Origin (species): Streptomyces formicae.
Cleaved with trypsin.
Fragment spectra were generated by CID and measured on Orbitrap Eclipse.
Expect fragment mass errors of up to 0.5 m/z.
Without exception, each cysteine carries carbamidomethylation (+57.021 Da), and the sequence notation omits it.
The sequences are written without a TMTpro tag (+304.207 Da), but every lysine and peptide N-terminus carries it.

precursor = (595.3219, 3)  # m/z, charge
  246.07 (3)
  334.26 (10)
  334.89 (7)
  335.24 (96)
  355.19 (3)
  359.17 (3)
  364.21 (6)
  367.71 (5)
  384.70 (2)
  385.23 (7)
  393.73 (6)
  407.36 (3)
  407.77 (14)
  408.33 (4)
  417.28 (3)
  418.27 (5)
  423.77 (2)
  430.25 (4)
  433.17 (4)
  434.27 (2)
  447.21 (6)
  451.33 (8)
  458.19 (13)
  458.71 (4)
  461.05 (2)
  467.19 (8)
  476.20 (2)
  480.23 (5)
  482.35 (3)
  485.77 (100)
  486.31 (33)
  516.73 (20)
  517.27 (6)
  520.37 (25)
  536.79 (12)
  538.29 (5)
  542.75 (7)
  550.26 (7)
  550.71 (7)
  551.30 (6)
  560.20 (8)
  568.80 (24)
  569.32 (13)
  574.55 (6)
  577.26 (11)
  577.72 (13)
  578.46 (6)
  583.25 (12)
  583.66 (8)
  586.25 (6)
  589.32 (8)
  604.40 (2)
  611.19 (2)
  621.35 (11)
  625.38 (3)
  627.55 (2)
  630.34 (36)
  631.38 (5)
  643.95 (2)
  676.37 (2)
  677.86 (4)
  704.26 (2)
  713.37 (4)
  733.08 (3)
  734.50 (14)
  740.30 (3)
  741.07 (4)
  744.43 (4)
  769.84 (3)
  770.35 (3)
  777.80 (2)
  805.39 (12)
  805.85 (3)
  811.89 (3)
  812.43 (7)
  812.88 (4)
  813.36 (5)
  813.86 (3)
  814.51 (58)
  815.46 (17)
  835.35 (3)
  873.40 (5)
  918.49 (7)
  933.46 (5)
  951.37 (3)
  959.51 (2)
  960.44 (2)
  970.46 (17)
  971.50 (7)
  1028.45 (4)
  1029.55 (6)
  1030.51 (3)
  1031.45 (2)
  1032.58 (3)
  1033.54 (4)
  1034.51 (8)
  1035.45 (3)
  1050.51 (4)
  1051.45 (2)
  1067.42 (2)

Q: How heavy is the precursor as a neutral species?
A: Result 1782.944 Da; calc: (m/z − 1.00728) × 3.

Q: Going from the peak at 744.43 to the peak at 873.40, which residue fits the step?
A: The gap amounts to 128.97; the matching residue is glutamate (E) at residue mass 129.04.

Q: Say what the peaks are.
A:
  246.07 y2
  359.17 y3
  407.77 b5^2+
  418.27 b1
  430.25 y4
  485.77 y9^2+
  568.80 y11-H2O^2+
  577.72 y11^2+
  630.34 b3
  631.38 b3 isotope
  744.43 y7
  805.39 b13^2+
  814.51 b5
  815.46 b5 isotope
  873.40 y8
  970.46 y9
  971.50 y9 isotope

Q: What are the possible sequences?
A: LPDPSPEGQEALAR (prob. 99%)

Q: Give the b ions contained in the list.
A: b1, b3, b5 and b13.

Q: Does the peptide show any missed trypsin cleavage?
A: No missed sites.

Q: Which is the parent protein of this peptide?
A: Uncharacterized protein (KY5_0425, A0A291Q1P0), residues 46 to 59.

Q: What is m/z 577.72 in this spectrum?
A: Peak m/z 577.72 -> y11^2+: the last 11 residues (PSPEGQEALAR), charge 2+.